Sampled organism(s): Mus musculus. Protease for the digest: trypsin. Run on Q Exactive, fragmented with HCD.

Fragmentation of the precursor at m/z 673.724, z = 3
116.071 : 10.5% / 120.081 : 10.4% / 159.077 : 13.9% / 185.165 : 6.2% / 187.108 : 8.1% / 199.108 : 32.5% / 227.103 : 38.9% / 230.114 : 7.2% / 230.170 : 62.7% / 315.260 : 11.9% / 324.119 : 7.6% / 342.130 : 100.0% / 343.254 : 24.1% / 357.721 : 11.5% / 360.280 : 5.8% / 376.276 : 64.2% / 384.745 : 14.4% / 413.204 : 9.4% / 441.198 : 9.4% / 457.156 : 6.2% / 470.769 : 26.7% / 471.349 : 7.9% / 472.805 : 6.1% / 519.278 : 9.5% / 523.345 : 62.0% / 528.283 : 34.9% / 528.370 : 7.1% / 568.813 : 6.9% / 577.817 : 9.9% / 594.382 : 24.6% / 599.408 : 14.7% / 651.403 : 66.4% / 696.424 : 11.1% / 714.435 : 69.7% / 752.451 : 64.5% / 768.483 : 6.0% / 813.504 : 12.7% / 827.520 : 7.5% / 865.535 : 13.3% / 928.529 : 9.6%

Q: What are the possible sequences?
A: LK[+229.1629]GADPEDVITGAFK[+229.1629]
Estimated confidence: almost certain

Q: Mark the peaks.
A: 120.081 is F immonium; 159.077 is internal-TG; 199.108 is internal-PE-CO; 227.103 is internal-PE; 230.114 is internal-TGA; 230.170 is whole tag; 324.119 is internal-DPE-H2O; 342.130 is internal-DPE; 357.721 is b5 2+; 376.276 is y1; 441.198 is internal-PEDV; 457.156 is internal-DPED; 470.769 is b7 2+; 471.349 is b2; 519.278 is b8-H2O 2+; 523.345 is y2; 528.283 is b8 2+; 528.370 is b3; 568.813 is b9-H2O 2+; 577.817 is b9 2+; 594.382 is y3; 599.408 is b4; 651.403 is y4; 696.424 is b5-H2O; 714.435 is b5; 752.451 is y5; 865.535 is y6

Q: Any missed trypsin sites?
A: Missed cleavages: 1; C-terminal to K2.

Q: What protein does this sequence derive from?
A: Myosin regulatory light chain 11 (Myl11, P97457), residues 91 to 105 (not unique: other genes encoding it, 1).

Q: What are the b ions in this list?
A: b2, b3, b4, b5, b7, b8 and b9.

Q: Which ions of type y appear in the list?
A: y1, y2, y3, y4, y5 and y6.